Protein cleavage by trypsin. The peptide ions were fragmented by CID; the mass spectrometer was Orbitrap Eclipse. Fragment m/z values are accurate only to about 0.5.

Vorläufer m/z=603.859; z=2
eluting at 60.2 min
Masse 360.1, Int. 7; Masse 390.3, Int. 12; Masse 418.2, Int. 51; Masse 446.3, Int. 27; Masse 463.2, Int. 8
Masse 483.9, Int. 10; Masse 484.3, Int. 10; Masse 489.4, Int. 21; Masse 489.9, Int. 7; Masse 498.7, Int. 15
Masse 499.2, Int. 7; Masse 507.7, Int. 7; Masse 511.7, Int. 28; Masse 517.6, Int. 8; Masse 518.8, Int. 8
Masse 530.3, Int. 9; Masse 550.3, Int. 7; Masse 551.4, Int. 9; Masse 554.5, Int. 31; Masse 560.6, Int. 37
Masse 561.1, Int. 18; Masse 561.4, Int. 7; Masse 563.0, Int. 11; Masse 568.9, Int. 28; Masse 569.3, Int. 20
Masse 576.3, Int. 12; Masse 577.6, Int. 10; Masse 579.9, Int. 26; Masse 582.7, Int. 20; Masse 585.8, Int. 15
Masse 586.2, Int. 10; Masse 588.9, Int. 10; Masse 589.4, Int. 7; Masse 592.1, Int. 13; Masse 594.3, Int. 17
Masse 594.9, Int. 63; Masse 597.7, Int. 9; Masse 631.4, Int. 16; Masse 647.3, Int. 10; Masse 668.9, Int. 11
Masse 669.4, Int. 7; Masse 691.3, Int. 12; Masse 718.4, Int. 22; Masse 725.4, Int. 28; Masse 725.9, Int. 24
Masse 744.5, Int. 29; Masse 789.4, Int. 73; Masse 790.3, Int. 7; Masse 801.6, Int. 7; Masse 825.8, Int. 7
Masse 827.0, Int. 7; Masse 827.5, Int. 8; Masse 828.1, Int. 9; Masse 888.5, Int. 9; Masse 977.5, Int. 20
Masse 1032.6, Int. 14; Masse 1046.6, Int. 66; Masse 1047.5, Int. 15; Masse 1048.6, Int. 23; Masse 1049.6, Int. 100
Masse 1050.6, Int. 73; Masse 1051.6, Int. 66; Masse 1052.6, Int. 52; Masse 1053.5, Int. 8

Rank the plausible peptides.
[TMTpro]-IAAALGSGSR
Est. probability: 99%

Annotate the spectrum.
789.4 [y9] | 594.9 [p-H2O++] | 418.2 [b1] | 560.6 [b3] | 744.5 [b5] | 718.4 [y8] | 489.4 [b2] | 631.4 [b4] | 1032.6 [b9] | 390.3 [a1] | 576.3 [y6] | 647.3 [y7] | 888.5 [b7] | 463.2 [y5] | 801.6 [b6] | 790.3 [y9 isotope]

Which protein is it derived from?
Cys-tRNA(Pro) deacylase YbaK (KY5_4240c, A0A291QCF5), residues 260 to 269.

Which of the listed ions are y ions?
y5, y6, y7, y8 and y9.

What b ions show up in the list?
b1, b2, b3, b4, b5, b6, b7 and b9.